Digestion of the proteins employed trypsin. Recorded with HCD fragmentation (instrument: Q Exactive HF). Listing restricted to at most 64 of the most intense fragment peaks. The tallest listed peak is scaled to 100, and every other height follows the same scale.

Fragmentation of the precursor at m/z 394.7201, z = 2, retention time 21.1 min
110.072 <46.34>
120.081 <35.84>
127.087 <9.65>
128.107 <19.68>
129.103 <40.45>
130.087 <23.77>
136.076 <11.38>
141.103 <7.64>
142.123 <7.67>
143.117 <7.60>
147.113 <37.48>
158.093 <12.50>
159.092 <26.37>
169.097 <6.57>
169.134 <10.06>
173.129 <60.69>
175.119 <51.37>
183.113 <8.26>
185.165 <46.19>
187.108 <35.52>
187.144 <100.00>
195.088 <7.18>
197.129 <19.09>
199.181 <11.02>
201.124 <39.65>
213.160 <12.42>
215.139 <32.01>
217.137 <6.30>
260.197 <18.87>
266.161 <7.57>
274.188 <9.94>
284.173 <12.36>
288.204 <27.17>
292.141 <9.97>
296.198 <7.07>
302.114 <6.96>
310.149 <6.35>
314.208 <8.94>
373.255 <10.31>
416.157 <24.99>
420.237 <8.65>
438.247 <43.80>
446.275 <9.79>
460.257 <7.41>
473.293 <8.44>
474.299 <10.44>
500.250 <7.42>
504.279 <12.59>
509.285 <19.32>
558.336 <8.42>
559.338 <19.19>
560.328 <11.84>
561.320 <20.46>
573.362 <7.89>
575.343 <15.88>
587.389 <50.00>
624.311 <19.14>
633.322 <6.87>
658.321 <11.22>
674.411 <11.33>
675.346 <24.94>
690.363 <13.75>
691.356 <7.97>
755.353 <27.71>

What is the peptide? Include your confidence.
- LDGGWLK (very high)

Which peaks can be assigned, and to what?
147.11 -> y(1); 260.20 -> y(2); 446.28 -> y(3); 675.35 -> y(6); 129.10 -> y(1)-H2O; 130.09 -> y(1)-NH3; 658.32 -> y(6)-NH3; 624.31 -> b(6)-H2O; 201.12 -> a(2); 159.09 -> imm. W
Likely also present: VITLMDAPGHK (3+, m/z 394.55): 213.16 -> b(2); 284.17 -> y(2); 314.21 -> b(3); 438.25 -> y(4); 509.29 -> y(5); 558.34 -> b(5); 755.35 -> y(7)